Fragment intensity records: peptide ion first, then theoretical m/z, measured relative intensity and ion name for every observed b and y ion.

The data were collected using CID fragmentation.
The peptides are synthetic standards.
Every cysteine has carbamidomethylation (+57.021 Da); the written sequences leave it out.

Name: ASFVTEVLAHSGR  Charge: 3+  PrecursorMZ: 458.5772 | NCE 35
```text
159.0764/64 (b2)
160.0899/3 (y3++)
175.1190/10 (y1)
228.6193/5 (y4++)
232.1404/3 (y2)
264.1379/11 (y5++)
306.1448/35 (b3)
319.1725/11 (y3)
320.6799/26 (y6++)
370.2141/31 (y7++)
405.2133/86 (b4)
434.7354/120 (y8++)
456.2314/1 (y4)
485.2592/412 (y9++)
506.2609/14 (b5)
527.2685/12 (y5)
528.2797/6 (b10++)
534.7935/501 (y10++)
571.7957/109 (b11++)
600.3064/7 (b12++)
608.3276/999 (y11++)
635.3035/64 (b6)
640.3525/8 (y6)
651.8437/105 (y12++)
734.3719/5 (b7)
739.4210/4 (y7)
847.4560/2 (b8)
918.4931/1 (b9)
969.5112/1 (y9)
```

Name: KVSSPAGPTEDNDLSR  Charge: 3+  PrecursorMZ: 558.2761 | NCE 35
```text
175.1190/41 (y1)
188.1212/3 (y3++)
228.1707/51 (b2)
250.1474/18 (b5++)
262.1510/188 (y2)
285.6659/16 (b6++)
302.6561/29 (y5++)
314.1767/46 (b7++)
315.2027/63 (b3)
360.1696/52 (y6++)
362.7030/51 (b8++)
375.2350/236 (y3)
402.2347/223 (b4)
413.2269/161 (b9++)
424.6909/82 (y7++)
475.2147/21 (y8++)
477.7482/157 (b10++)
490.2620/185 (y4)
499.2875/41 (b5)
523.7411/533 (y9++)
535.2617/339 (b11++)
552.2518/541 (y10++)
570.3246/369 (b6)
587.7704/31 (y11++)
592.2831/100 (b12++)
604.3049/280 (y5)
627.3461/999 (b7)
636.2968/179 (y12++)
649.7966/134 (b13++)
679.8127/120 (y13++)
706.3386/114 (b14++)
719.3318/563 (y6)
723.3288/90 (y14++)
724.3988/18 (b8)
749.8546/78 (b15++)
772.8630/37 (y15++)
825.4465/95 (b9)
848.3745/237 (y7)
949.4221/80 (y8)
954.4891/42 (b10)
1046.4749/22 (y9)
1069.5160/18 (b11)
1103.4963/13 (y10)
1183.5590/1 (b12)
1298.5859/1 (b13)
```

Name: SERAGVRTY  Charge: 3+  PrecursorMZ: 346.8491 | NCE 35
```text
182.0812/78 (y1)
187.0951/25 (b3++)
217.0819/92 (b2)
220.1186/3 (y3++)
222.6137/42 (b4++)
251.1244/40 (b5++)
269.6528/41 (y4++)
283.1288/80 (y2)
298.1635/49 (y5++)
300.6586/33 (b6++)
333.6821/26 (y6++)
373.1830/54 (b3)
378.7092/171 (b7++)
411.7327/999 (y7++)
429.2330/236 (b8++)
439.2299/294 (y3)
444.2201/32 (b4)
476.2540/602 (y8++)
501.2416/55 (b5)
538.2984/96 (y4)
595.3198/86 (y5)
600.3100/3 (b6)
666.3569/12 (y6)
```

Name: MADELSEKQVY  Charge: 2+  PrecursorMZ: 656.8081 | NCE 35
```text
182.0812/1 (y1)
203.0849/10 (b2)
281.1496/97 (y2)
318.1118/40 (b3)
377.1925/1 (y6++)
409.2082/17 (y3)
433.7346/2 (y7++)
447.1544/36 (b4)
452.7077/9 (b8++)
498.2558/5 (y8++)
516.7369/475 (b9++)
537.3031/64 (y4)
560.2385/97 (b5)
566.2712/999 (b10++)
591.2878/5 (y10++)
647.2705/57 (b6)
666.3457/33 (y5)
753.3777/177 (y6)
776.3131/67 (b7)
866.4618/49 (y7)
904.4081/101 (b8)
995.5044/18 (y8)
1032.4667/391 (b9)
1110.5314/33 (y9)
1131.5350/308 (b10)
1181.5685/6 (y10)
```

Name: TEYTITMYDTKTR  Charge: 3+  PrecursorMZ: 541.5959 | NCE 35
```text
175.1190/3 (y1)
231.0975/166 (b2)
253.1583/13 (y4++)
276.1666/7 (y2)
310.6718/6 (y5++)
392.2034/9 (y6++)
394.1609/31 (b3)
404.2616/5 (y3)
457.7237/21 (y7++)
495.2086/18 (b4)
505.3093/11 (y4)
508.2475/70 (y8++)
564.7896/48 (y9++)
608.2926/6 (b5)
615.3134/261 (y10++)
620.3362/10 (y5)
674.3105/5 (b11++)
696.8450/999 (y11++)
709.3403/5 (b6)
761.3663/51 (y12++)
783.3995/11 (y6)
840.3808/3 (b7)
914.4400/4 (y7)
1003.4441/1 (b8)
1015.4877/6 (y8)
1118.4711/2 (b9)
1128.5718/1 (y9)
```

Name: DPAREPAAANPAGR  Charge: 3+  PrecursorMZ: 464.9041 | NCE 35
```text
152.0924/2 (y3++)
175.1190/9 (y1)
200.6188/187 (y4++)
213.0870/13 (b2)
232.1404/30 (y2)
257.6403/139 (y5++)
284.1241/19 (b3)
285.1375/11 (b5++)
293.1588/85 (y6++)
303.1775/57 (y3)
328.6774/83 (y7++)
333.6639/40 (b6++)
364.1959/5 (y8++)
369.1825/207 (b7++)
400.2303/999 (y4)
404.7010/395 (b8++)
412.7223/42 (y9++)
440.2196/936 (b9++)
440.2252/936 (b4)
477.2436/9 (y10++)
497.2411/888 (b10++)
514.2732/359 (y5)
545.7675/22 (b11++)
555.2941/38 (y11++)
569.2678/56 (b5)
581.2860/26 (b12++)
585.3104/134 (y6)
590.8127/70 (y12++)
609.7968/5 (b13++)
639.3391/21 (y13++)
656.3475/87 (y7)
666.3206/6 (b6)
727.3846/11 (y8)
737.3577/94 (b7)
808.3948/122 (b8)
824.4373/2 (y9)
879.4319/96 (b9)
993.4749/42 (b10)
```

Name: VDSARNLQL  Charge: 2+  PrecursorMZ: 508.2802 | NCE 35
```text
215.1026/83 (b2)
260.1605/71 (y2)
265.1401/1 (b5++)
302.1347/15 (b3)
322.1616/2 (b6++)
322.1979/2 (y5++)
357.7165/4 (y6++)
373.1718/17 (b4)
373.2445/17 (y3)
378.7036/99 (b7++)
401.2325/48 (y7++)
442.7329/999 (b8++)
458.7460/13 (y8++)
487.2875/14 (y4)
529.2729/45 (b5)
643.3158/62 (b6)
643.3886/62 (y5)
714.4257/24 (y6)
756.3999/228 (b7)
801.4577/131 (y7)
884.4584/83 (b8)
916.4847/18 (y8)
```

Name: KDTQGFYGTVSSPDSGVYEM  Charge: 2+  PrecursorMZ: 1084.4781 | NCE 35
```text
345.1768/9 (b3)
442.1642/88 (y3)
473.2354/27 (b4)
530.2569/9 (b5)
541.2327/13 (y4)
549.2667/17 (b10++)
592.7828/6 (b11++)
598.2542/24 (y5)
636.2988/13 (b12++)
677.3253/132 (b6)
685.2861/55 (y6)
742.3386/9 (b14++)
785.8546/8 (b15++)
800.3131/35 (y7)
814.3654/23 (b16++)
840.3887/302 (b7)
863.8996/54 (b17++)
897.3658/999 (y8)
897.4101/999 (b8)
945.4312/130 (b18++)
984.3979/382 (y9)
998.4578/270 (b9)
1009.9525/391 (b19++)
1071.4299/386 (y10)
1097.5262/581 (b10)
1170.4983/191 (y11)
1184.5582/447 (b11)
1271.5460/873 (y12)
1271.5902/873 (b12)
1328.5675/235 (y13)
1368.6431/12 (b13)
1483.6699/121 (b14)
1491.6309/166 (y14)
1570.7020/101 (b15)
1627.7235/49 (b16)
1638.6992/20 (y15)
1695.7207/65 (y16)
1726.7919/369 (b17)
1823.7793/9 (y17)
1889.8552/45 (b18)
1924.8269/5 (y18)
```